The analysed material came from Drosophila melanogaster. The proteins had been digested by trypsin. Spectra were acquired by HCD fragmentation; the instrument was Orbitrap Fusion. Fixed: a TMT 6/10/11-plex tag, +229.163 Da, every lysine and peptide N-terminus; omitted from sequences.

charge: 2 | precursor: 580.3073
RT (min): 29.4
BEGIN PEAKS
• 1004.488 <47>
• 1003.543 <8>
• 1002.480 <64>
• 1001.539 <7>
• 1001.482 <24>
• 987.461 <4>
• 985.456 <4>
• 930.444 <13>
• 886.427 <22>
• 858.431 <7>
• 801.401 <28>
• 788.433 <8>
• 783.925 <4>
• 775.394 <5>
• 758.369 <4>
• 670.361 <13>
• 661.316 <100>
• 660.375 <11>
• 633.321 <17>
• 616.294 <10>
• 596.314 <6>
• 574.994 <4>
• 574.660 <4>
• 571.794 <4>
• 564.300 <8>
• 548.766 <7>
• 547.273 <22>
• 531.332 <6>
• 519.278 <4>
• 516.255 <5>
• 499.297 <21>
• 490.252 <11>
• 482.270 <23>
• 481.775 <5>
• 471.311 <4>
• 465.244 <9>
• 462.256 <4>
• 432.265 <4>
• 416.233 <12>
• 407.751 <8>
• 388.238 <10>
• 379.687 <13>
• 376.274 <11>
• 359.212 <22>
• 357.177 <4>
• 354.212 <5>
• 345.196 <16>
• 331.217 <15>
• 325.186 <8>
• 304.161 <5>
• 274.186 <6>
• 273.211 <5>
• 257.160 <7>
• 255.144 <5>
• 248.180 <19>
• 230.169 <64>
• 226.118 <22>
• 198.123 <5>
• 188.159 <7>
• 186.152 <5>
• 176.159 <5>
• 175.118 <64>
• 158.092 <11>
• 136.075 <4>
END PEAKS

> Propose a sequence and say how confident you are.
EMGNPQVR
Probability: 0.99

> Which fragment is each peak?
* 175.118 = y1 +R
* 274.186 = y2 +V
* 499.297 = y4 +PQ
* 670.361 = y6 +GN
* 801.401 = y7 +M
* 359.212 = b1 +E
* 490.252 = b2 +M
* 547.273 = b3 +G
* 661.316 = b4 +N
* 758.369 = b5 +P
* 886.427 = b6 +Q
* 158.092 = y1-17
* 257.160 = y2-17
* 482.270 = y4-17
* 596.314 = y5-17
* 331.217 = a1
* 462.256 = a2
* 519.278 = a3
* 633.321 = a4
* 858.431 = a6
* 571.794 = p-17(2+)
* 198.123 = int(PQ-28)
* 226.118 = int(PQ)
* 325.186 = int(PQV)
* 230.169 = whole tag

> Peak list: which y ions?
y1, y2, y4, y6 and y7.

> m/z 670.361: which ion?
The ion observed at m/z 670.361 is y6. It represents the last 6 residues (GNPQVR), charge 1+.

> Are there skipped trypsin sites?
The peptide contains none.